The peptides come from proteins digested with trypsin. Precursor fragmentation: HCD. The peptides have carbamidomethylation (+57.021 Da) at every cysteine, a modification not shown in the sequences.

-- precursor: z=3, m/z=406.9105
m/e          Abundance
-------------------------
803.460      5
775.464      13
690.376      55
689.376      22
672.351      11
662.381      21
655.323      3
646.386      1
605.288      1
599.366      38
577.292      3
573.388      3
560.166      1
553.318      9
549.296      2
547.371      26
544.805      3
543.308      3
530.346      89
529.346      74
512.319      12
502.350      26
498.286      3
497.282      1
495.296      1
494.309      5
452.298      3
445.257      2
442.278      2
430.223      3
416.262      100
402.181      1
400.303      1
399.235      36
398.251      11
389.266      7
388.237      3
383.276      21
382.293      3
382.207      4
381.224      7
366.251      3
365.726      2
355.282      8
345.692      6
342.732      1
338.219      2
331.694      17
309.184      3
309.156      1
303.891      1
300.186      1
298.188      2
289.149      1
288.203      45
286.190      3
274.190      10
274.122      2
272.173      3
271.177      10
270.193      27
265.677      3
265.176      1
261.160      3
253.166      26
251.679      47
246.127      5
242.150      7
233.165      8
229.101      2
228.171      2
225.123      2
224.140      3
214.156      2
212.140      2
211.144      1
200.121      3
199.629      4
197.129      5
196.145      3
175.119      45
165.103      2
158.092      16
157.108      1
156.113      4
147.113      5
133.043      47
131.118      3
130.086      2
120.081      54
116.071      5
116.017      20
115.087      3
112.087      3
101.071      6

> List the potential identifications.
LRLFCLQLR
Probability correct: 99%

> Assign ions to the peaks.
ion	m/z
y1	175.119
y2	288.203
y3	416.262
y4	529.346
y4^2+	265.176
y5	689.376
y8^2+	553.318
b2	270.193
b3	383.276
b4	530.346
b4^2+	265.677
b5	690.376
b5^2+	345.692
b6	803.460
y1-H2O	157.108
y1-NH3	158.092
y2-NH3	271.177
y3-H2O	398.251
y3-NH3	399.235
y3-NH3^2+	200.121
y4-NH3	512.319
y5-NH3	672.351
y8-NH3^2+	544.805
b2-NH3	253.166
b3-NH3	366.251
a3	355.282
a4	502.350
a5	662.381
a6	775.464
LQ-CO internal	214.156
LF-CO internal	233.165
LQ internal	242.150
CL-CO internal	246.127
LF internal	261.160
CL internal	274.122
CLQ internal	402.181
RLFC internal	577.292
Q immonium	101.071
R-NH3 immonium	112.087
F immonium	120.081
C(cam) immonium	133.043

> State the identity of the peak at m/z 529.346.
Ion y4 is the peak at m/z 529.346: the last 4 residues (LQLR), charge 1+.

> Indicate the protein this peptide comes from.
Myeloid cell nuclear differentiation antigen (MNDA, P41218), residues 367 to 375.

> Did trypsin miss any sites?
1 skipped, after R2.